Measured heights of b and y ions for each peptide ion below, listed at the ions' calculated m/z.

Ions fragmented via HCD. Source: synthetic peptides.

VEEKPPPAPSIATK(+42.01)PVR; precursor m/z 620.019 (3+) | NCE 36
	175.1190 Th / 160 = y1
	229.1183 Th / 240 = b2
	271.1765 Th / 20 = y4++
	292.1579 Th / 30 = b5++
	321.7003 Th / 40 = y5++
	340.6843 Th / 120 = b6++
	357.2189 Th / 20 = y6++
	358.1609 Th / 40 = b3
	371.2401 Th / 370 = y3
	389.2107 Th / 30 = b7++
	424.7292 Th / 40 = b8++
	473.2556 Th / 40 = b9++
	486.2558 Th / 30 = b4
	505.8033 Th / 90 = y9++
	541.3456 Th / 230 = y4
	583.3086 Th / 100 = b5
	589.8482 Th / 20 = y11++
	638.3746 Th / 250 = y12++
	642.3933 Th / 759 = y5
	680.3614 Th / 70 = b6
	686.9010 Th / 200 = y13++
	713.4304 Th / 999 = y6
	750.9485 Th / 10 = y14++
	826.5145 Th / 370 = y7
	848.4512 Th / 420 = b8
	913.5466 Th / 529 = y8
	1010.5993 Th / 410 = y9
	1032.5360 Th / 120 = b10
	1081.6365 Th / 70 = y10
	1178.6892 Th / 70 = y11
	1275.7419 Th / 60 = y12
	1372.7947 Th / 10 = y13

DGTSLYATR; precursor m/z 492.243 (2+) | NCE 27
	173.0557 Th / 80 = b2
	175.1190 Th / 60 = y1
	274.1034 Th / 170 = b3
	276.1666 Th / 90 = y2
	312.1792 Th / 20 = y5++
	347.2037 Th / 300 = y3
	355.6952 Th / 10 = y6++
	361.1354 Th / 30 = b4
	406.2191 Th / 40 = y7++
	510.2671 Th / 999 = y4
	623.3511 Th / 450 = y5
	710.3832 Th / 639 = y6
	811.4308 Th / 70 = y7

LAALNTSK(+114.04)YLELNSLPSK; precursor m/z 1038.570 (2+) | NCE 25
	147.1128 Th / 30 = y1
	185.1284 Th / 80 = b2
	234.1448 Th / 30 = y2
	256.1656 Th / 250 = b3
	331.1976 Th / 999 = y3
	369.2496 Th / 80 = b4
	444.2816 Th / 80 = y4
	483.2926 Th / 60 = b5
	531.3137 Th / 80 = y5
	584.3402 Th / 60 = b6
	645.3566 Th / 140 = y6
	671.3723 Th / 20 = b7
	746.9039 Th / 20 = y12++
	758.4407 Th / 160 = y7
	797.4278 Th / 30 = y13++
	816.9332 Th / 20 = b14++
	854.4492 Th / 120 = y14++
	887.4833 Th / 210 = y8
	910.9913 Th / 120 = y15++
	913.5101 Th / 120 = b8
	946.5098 Th / 160 = y16++
	982.0284 Th / 200 = y17++
	1000.5673 Th / 170 = y9
	1076.5735 Th / 80 = b9
	1163.6306 Th / 300 = y10
	1189.6576 Th / 80 = b10
	1318.7002 Th / 60 = b11
	1405.7686 Th / 90 = y11
	1431.7842 Th / 50 = b12
	1492.8005 Th / 150 = y12
	1545.8271 Th / 40 = b13
	1593.8483 Th / 130 = y13
	1632.8591 Th / 40 = b14
	1707.8912 Th / 120 = y14
	1745.9432 Th / 90 = b15

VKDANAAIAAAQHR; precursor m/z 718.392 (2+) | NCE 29
	175.1190 Th / 210 = y1
	228.1707 Th / 190 = b2
	312.1779 Th / 80 = y2
	343.1976 Th / 140 = b3
	414.2347 Th / 100 = b4
	440.2365 Th / 120 = y3
	511.2736 Th / 230 = y4
	528.2776 Th / 110 = b5
	547.2967 Th / 90 = y11++
	582.3107 Th / 410 = y5
	599.3148 Th / 160 = b6
	604.8102 Th / 270 = y12++
	653.3478 Th / 999 = y6
	668.8577 Th / 420 = y13++
	670.3519 Th / 170 = b7
	766.4318 Th / 739 = y7
	783.4359 Th / 210 = b8
	837.4689 Th / 819 = y8
	854.4730 Th / 90 = b9
	908.5061 Th / 440 = y9
	925.5101 Th / 80 = b10
	996.5472 Th / 30 = b11
	1022.5490 Th / 490 = y10
	1093.5861 Th / 270 = y11
	1208.6130 Th / 609 = y12
	1261.6648 Th / 50 = b13

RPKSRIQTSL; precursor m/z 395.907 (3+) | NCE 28
	132.1019 Th / 350 = y1
	219.1339 Th / 160 = y2
	254.1611 Th / 40 = b2
	313.1983 Th / 60 = b5++
	320.1816 Th / 10 = y3
	369.7403 Th / 30 = b6++
	433.7696 Th / 280 = b7++
	466.7798 Th / 40 = y8++
	484.2934 Th / 390 = b8++
	527.8094 Th / 999 = b9++

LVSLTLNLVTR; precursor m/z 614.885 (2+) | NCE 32
	175.1190 Th / 60 = y1
	213.1598 Th / 310 = b2
	276.1666 Th / 60 = y2
	300.1918 Th / 130 = b3
	375.2350 Th / 60 = y3
	488.3191 Th / 50 = y4
	514.3235 Th / 20 = b5
	602.3621 Th / 200 = y5
	715.4461 Th / 210 = y6
	816.4938 Th / 490 = y7
	929.5778 Th / 140 = y8
	1016.6099 Th / 999 = y9
	1115.6783 Th / 50 = y10

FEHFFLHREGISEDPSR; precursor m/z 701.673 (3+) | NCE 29
	175.1190 Th / 120 = y1
	359.2037 Th / 999 = y3
	414.1772 Th / 310 = b3
	557.7827 Th / 30 = b8++
	561.2456 Th / 70 = b4
	573.2809 Th / 80 = y10++
	622.3040 Th / 30 = b9++
	641.8104 Th / 170 = y11++
	650.8147 Th / 40 = b10++
	698.3524 Th / 190 = y12++
	707.3568 Th / 70 = b11++
	771.8866 Th / 430 = y13++
	821.3981 Th / 50 = b6
	845.4208 Th / 649 = y14++
	860.4108 Th / 40 = y8
	872.9075 Th / 300 = b14++
	913.9503 Th / 210 = y15++
	989.4534 Th / 40 = y9

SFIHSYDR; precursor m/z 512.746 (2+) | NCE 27
	175.1190 Th / 180 = y1
	235.1077 Th / 490 = b2
	290.1459 Th / 20 = y2
	339.1537 Th / 919 = y5++
	348.1918 Th / 50 = b3
	395.6957 Th / 599 = y6++
	453.2092 Th / 110 = y3
	469.2299 Th / 130 = y7++
	485.2507 Th / 140 = b4
	540.2413 Th / 769 = y4
	572.2827 Th / 40 = b5
	677.3002 Th / 999 = y5
	790.3842 Th / 360 = y6
	850.3730 Th / 60 = b7

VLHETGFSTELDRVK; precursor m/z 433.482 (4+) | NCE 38
	147.1128 Th / 160 = y1
	201.6448 Th / 50 = y3++
	246.1812 Th / 70 = y2
	315.7003 Th / 110 = y5++
	350.2187 Th / 330 = b3
	402.2823 Th / 480 = y3
	430.7455 Th / 90 = y7++
	474.2614 Th / 90 = y8++
	479.2613 Th / 80 = b4
	517.3093 Th / 579 = y4
	580.3090 Th / 40 = b5
	630.3933 Th / 999 = y5
	637.3304 Th / 200 = b6
	759.4359 Th / 699 = y6
	784.3988 Th / 40 = b7
	860.4836 Th / 220 = y7
	947.5156 Th / 140 = y8
	1151.6055 Th / 20 = y10

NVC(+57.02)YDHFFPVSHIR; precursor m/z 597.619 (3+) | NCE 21
	175.1190 Th / 22 = y1
	214.1186 Th / 189 = b2
	354.7112 Th / 144 = y6++
	374.1493 Th / 33 = b3
	428.2454 Th / 11 = y7++
	468.6871 Th / 22 = b7++
	512.2939 Th / 67 = y4
	542.2213 Th / 44 = b8++
	570.3091 Th / 33 = y9++
	590.7477 Th / 33 = b9++
	611.3624 Th / 33 = y5
	627.8226 Th / 22 = y10++
	708.4152 Th / 178 = y6
	709.3542 Th / 89 = y11++
	789.3695 Th / 999 = y12++
	838.9037 Th / 33 = y13++
	855.4835 Th / 22 = y7
	936.3669 Th / 22 = b7
	1083.4353 Th / 44 = b8